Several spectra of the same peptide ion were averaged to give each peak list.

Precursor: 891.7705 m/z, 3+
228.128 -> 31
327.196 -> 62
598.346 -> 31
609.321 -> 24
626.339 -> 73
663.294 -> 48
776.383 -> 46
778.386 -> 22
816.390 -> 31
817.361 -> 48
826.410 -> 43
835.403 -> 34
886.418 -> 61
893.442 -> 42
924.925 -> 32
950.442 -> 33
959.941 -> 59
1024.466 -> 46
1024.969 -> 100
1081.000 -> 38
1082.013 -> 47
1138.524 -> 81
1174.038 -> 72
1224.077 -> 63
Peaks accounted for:
* 663.294 = y6
* 776.383 = y7
* 817.361 = y14^2
* 959.941 = y17^2
* 1024.466 = y18^2
* 1081.000 = y19^2
* 1138.524 = y20^2
* 1174.038 = y21^2
* 228.128 = b2
* 327.196 = b3
* 626.339 = b6
* 826.410 = b8
* 609.321 = b6-NH3
* 598.346 = a6
* 1024.969 = y18^2 isotope
Plausible peptides:
* LNVADIEATLSHVC(cam)QM(ox)VLQDSSAR [90%]
Modified residues: carbamidomethylation on C14 and oxidation on M16; Molecular formula: C110H185N33O40S2; Share of listed intensity explained: 69%; Residues whose order the peaks leave open: L1-N2, T9-L10, S11-V17, Q19-R24

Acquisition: This sample is of Zea mays origin. The experiment used CID for fragmentation.